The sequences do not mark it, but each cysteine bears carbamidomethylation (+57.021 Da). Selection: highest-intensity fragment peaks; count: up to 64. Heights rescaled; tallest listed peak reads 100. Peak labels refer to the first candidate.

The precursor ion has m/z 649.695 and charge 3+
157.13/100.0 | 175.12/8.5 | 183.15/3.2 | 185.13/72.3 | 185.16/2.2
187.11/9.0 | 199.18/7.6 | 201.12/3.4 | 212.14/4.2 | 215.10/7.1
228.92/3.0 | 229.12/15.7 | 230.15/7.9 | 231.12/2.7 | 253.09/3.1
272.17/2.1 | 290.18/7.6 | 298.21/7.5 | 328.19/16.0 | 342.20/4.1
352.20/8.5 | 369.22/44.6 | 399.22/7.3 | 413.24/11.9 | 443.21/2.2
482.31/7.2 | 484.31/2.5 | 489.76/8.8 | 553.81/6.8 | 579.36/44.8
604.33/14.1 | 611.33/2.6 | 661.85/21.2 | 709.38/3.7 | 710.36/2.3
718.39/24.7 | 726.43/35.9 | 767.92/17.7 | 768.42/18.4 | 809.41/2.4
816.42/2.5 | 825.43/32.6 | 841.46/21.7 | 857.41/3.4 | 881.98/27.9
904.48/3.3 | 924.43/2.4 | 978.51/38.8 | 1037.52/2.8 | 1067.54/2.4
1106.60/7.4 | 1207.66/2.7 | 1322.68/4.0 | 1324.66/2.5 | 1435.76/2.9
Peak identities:
| m/z | ion |
|---|---|
| 175.12 | y1 |
| 272.17 | y2 |
| 369.22 | y3 |
| 482.31 | y4 |
| 579.36 | y5 |
| 290.18 | y5(2+) |
| 726.43 | y6 |
| 978.51 | y8 |
| 489.76 | y8(2+) |
| 1207.66 | y10 |
| 604.33 | y10(2+) |
| 1322.68 | y11 |
| 661.85 | y11(2+) |
| 1435.76 | y12 |
| 718.39 | y12(2+) |
| 767.92 | y13(2+) |
| 825.43 | y14(2+) |
| 881.98 | y15(2+) |
| 185.13 | b2 |
| 298.21 | b3 |
| 413.24 | b4 |
| 553.81 | b10(2+) |
| 611.33 | b11(2+) |
| 352.20 | y3-NH3 |
| 709.38 | y12-H2O(2+) |
| 816.42 | y14-H2O(2+) |
| 157.13 | a2 |
| 187.11 | internal DV-CO |
| 201.12 | internal LD-CO |
| 212.14 | internal TK-H2O |
| 215.10 | internal DV |
| 229.12 | internal LD |
| 230.15 | internal TK |
| 253.09 | internal HD |
| 328.19 | internal LDV |
| 342.20 | internal LLD |
| 443.21 | internal DVLD |
| 768.42 | y13(2+) M+1 |
Interpretation: ALLDVLDTKHDFPLPPR
Confidence: near certain
Modified residues: none
Chemical formula: C90H143N23O25
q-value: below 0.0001
Species: Caulobacter vibrioides
Residues the ladder does not order: A1-L2, T8-K9

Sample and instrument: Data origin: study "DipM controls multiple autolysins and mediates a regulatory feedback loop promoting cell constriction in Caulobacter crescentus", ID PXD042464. Material from Caulobacter vibrioides was analysed. The sample: strain: NA1000 derivative; material: cells; extract: anti-FLAG co-immunoprecipitation after formaldehyde crosslinking. The proteins underwent trypsin digestion. Instrument and fragmentation method: Q Exactive Plus, HCD.